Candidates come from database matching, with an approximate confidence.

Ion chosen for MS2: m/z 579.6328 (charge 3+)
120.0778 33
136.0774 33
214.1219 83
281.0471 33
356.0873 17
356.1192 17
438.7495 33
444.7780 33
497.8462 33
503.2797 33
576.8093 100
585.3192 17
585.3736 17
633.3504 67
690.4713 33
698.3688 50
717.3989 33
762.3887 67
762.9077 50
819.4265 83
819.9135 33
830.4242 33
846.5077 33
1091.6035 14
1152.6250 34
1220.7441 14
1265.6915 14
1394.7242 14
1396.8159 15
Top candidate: VNEEIFETIMKEVR
Conf.: confident
Next best: none in contention
Modifications: none | Matched intensity: 49% | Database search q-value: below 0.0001 | Neutral mass: 1735.877 Da
Fragment ions: 438.75 = y7++, 503.28 = y8++, 1152.63 = y9, 576.81 = y9++, 1265.69 = y10, 633.35 = y10++, 1394.72 = y11, 762.39 = y12++, 819.43 = y13++, 214.12 = b2

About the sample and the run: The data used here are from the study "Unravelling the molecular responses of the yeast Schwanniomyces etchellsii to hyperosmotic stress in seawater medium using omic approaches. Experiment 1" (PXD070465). Recorded for this sample: organism: Schwanniomyces etchellsii; strain: CECT 11406; material: yeast cells. Proteins were cut into peptides with trypsin. Instrument of acquisition: TripleTOF 6600+.